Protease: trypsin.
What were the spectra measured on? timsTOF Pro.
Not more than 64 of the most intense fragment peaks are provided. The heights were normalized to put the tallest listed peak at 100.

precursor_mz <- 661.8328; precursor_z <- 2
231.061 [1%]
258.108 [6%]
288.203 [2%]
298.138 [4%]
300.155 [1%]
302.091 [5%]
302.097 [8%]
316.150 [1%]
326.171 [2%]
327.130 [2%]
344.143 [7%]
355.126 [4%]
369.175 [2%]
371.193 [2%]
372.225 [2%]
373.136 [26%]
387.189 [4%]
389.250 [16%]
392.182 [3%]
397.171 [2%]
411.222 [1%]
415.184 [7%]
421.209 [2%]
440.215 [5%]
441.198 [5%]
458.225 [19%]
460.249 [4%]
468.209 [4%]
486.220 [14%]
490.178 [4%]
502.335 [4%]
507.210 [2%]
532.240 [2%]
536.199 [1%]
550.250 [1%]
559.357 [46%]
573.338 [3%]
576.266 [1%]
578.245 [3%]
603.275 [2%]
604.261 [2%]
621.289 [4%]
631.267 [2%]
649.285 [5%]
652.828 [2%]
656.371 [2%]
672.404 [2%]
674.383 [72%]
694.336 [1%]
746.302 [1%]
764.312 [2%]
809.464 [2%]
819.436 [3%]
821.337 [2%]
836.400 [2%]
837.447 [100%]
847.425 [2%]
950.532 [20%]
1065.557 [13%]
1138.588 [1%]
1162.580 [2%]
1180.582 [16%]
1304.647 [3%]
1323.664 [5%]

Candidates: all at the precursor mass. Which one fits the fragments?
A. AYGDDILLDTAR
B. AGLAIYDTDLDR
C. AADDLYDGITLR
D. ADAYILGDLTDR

It is C, AADDLYDGITLR. Looking at matched b and y ions, we get 0 for A, 0 for B, 15 for C and 2 for D.

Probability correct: 0.99
Ion assignments: 288.203 = y2; 389.250 = y3; 502.335 = y4; 559.357 = y5; 674.383 = y6; 837.447 = y7; 950.532 = y8; 1065.557 = y9; 1180.582 = y10; 258.108 = b3; 373.136 = b4; 486.220 = b5; 649.285 = b6; 764.312 = b7; 821.337 = b8; 372.225 = y3-NH3; 656.371 = y6-H2O; 819.436 = y7-H2O; 1162.580 = y10-H2O; 355.126 = b4-H2O; 468.209 = b5-H2O; 631.267 = b6-H2O; 746.302 = b7-H2O; 458.225 = a5; 621.289 = a6; 652.828 = precursor-H2O²⁺; 231.061 = int. DD; 302.097 = int. ADD; 344.143 = int. DDL; 387.189 = int. DGIT; 392.182 = int. DLY; 415.184 = int. ADDL; 507.210 = int. DDLY